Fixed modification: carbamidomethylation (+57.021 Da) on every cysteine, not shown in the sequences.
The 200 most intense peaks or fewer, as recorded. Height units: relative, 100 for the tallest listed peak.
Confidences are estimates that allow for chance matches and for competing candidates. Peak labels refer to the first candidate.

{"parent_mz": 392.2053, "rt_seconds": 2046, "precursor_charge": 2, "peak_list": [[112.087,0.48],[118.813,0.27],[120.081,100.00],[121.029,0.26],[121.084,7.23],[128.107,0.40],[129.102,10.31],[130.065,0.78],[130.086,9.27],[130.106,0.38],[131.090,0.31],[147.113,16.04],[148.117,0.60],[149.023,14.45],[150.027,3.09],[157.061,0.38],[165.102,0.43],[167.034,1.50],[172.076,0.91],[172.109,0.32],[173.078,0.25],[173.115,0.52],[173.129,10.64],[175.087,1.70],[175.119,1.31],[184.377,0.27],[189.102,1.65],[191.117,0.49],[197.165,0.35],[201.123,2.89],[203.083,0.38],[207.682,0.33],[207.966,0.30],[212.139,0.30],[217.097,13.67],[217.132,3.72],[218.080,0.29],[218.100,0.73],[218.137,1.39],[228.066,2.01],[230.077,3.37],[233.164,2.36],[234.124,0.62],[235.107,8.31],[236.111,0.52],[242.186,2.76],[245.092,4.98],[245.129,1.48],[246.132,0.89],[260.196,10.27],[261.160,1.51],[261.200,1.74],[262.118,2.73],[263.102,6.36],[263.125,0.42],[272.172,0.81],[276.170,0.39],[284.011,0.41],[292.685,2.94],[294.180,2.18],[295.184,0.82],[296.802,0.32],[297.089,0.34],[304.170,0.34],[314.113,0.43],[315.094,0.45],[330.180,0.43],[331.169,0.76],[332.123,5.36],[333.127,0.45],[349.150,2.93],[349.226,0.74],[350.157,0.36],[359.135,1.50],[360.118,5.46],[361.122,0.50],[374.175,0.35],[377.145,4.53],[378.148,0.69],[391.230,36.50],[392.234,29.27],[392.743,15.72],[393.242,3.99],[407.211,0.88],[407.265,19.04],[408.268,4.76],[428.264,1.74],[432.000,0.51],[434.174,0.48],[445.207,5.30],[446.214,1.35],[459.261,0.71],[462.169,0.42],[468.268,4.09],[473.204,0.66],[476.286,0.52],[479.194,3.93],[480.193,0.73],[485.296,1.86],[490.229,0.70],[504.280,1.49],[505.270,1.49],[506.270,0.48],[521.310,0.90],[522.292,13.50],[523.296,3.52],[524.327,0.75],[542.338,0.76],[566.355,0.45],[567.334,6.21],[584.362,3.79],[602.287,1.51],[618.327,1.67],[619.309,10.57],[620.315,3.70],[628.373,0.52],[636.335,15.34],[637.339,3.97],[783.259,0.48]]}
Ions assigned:
- y1, 147.11
- y2, 260.20
- y3, 407.27
- y4, 522.29
- y5, 636.34
- b2, 262.12
- b3, 377.15
- y1-H2O, 129.10
- y1-NH3, 130.09
- y2-H2O, 242.19
- y4-H2O, 504.28
- y4-NH3, 505.27
- y5-NH3, 619.31
- b2-NH3, 245.09
- b3-H2O, 359.14
- b3-NH3, 360.12
- a2, 234.12
- a3, 349.15
- internal-NN[+0.9840], 230.08
- internal-FL-CO, 233.16
- internal-N[+0.9840]F-CO, 235.11
- internal-FL, 261.16
- internal-N[+0.9840]F, 263.10
- internal-NN[+0.9840]FL, 490.23
- imm F, 120.08
- imm F isotope, 121.08
- y1-H2O isotope, 130.11
- y1-NH3 isotope, 131.09
- y1 isotope, 148.12
- internal-N[+0.9840]F-CO isotope, 236.11
- y2 isotope, 261.20
- a3 isotope, 350.16
- b3-NH3 isotope, 361.12
- b3 isotope, 378.15
- y3 isotope, 408.27
- y4-NH3 isotope, 506.27
- y4 isotope, 523.30
- y5-NH3 isotope, 620.32
- y5 isotope, 637.34
Match: FNN[+0.9840]FLK
Probability correct: 50%
Also possible: FNN[+0.9840]FIK (50%)
The I/L forms fit the peaks equally well.
Precursor neutral mass: 782.396 Da

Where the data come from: Derived from Homo sapiens. The proteins underwent trypsin digestion. These are HCD spectra.